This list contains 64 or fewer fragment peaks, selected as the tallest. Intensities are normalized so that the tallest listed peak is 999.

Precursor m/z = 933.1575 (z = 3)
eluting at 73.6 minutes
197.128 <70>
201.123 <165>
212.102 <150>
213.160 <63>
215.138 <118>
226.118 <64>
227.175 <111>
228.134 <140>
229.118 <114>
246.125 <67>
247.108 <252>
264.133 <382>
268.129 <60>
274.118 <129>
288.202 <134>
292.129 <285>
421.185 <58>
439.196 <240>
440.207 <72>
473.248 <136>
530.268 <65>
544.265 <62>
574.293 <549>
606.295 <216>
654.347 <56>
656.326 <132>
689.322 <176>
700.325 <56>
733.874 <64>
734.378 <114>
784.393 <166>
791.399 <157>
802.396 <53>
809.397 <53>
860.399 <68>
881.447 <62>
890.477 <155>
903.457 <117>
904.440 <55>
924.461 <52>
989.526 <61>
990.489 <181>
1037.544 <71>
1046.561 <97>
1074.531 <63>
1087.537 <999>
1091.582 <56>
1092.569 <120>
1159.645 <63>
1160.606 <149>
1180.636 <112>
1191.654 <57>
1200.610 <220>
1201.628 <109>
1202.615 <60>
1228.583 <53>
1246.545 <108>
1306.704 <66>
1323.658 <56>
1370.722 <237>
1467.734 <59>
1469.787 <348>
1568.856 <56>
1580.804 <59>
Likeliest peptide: QYFPNLDTLHVVGILPSTIDTPSNR
Reliability: high, 99%
Elemental formula: C126H197N33O39 | Cleavages seen: 13 of 24 | Source protein: Dihydropteridine reductase (PHATR_21181, B5Y453) | Taxon: Phaeodactylum tricornutum | Precursor neutral mass: 2796.451 Da | Order taken from the database: Q1-Y2, P4-H10, G13-I14, P22-R25
Annotation: {"197.128": "int. TL-H2O", "201.123": "int. LD-CO", "212.102": "int. PN", "215.138": "int. TL", "227.175": "int. IL", "228.134": "int. NL", "229.118": "int. LD", "264.133": "a2+", "274.118": "b2-H2O+", "292.129": "b2+", "421.185": "b3-H2O+", "439.196": "b3+", "473.248": "y4+", "544.265": "y10++", "574.293": "y5+", "606.295": "b10-H2O++", "654.347": "int. PNLDTL", "656.326": "b11-NH3++", "689.322": "y6+", "733.874": "b13-H2O++", "734.378": "b13-NH3++", "784.393": "y7-H2O+", "802.396": "y7+", "860.399": "b7-H2O+", "903.457": "y8+", "989.526": "b18-H2O++", "990.489": "y9+", "1046.561": "b19-NH3++", "1074.531": "b9-H2O+", "1087.537": "y10+", "1200.610": "y11+", "1202.615": "b22-H2O++", "1370.722": "y13+", "1467.734": "b13-NH3+", "1469.787": "y14+", "1568.856": "y15+", "1580.804": "b14-NH3+"}

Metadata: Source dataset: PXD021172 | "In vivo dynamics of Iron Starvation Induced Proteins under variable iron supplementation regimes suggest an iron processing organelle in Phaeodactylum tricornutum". Origin (species): Phaeodactylum tricornutum. The digest was prepared with trypsin. Recorded on Q Exactive Plus.